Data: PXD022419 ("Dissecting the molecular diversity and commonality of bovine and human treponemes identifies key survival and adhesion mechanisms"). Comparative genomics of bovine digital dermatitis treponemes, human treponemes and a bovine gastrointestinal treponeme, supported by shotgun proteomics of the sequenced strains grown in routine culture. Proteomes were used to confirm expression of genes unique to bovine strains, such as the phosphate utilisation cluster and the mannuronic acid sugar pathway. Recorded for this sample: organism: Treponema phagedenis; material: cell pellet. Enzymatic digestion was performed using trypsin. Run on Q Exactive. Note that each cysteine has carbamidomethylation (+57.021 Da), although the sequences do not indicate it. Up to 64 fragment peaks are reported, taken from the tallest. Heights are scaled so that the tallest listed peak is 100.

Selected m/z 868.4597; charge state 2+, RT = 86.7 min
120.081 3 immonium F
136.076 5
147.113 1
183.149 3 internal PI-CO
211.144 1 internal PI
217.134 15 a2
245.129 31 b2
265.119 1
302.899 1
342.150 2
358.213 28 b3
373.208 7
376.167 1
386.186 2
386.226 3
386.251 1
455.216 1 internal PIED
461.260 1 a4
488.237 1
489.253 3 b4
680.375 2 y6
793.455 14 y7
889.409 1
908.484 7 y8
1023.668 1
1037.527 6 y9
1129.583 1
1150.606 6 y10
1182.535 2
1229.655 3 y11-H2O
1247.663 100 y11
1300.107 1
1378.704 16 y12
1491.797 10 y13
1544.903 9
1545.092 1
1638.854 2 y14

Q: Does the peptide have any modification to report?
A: No, none.

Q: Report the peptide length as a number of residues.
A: Number of residues: 15.

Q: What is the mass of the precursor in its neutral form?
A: 1734.905 Da, calculated as (m/z − 1.00728) × 2.

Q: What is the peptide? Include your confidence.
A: PFLMPIEDIFTISGR - secure, 99%

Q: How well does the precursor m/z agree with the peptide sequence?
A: The error is +1.9 ppm relative to the theoretical m/z of 868.4580.

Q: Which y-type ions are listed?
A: y6, y7, y8, y9, y10, y11, y12, y13 and y14.

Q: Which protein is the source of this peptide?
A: Elongation factor Tu (tufA, A0A0B7GXP9, Treponema phagedenis), residues 211 to 225 (other genes whose proteins hold it: 3).

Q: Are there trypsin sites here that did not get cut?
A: Zero missed sites.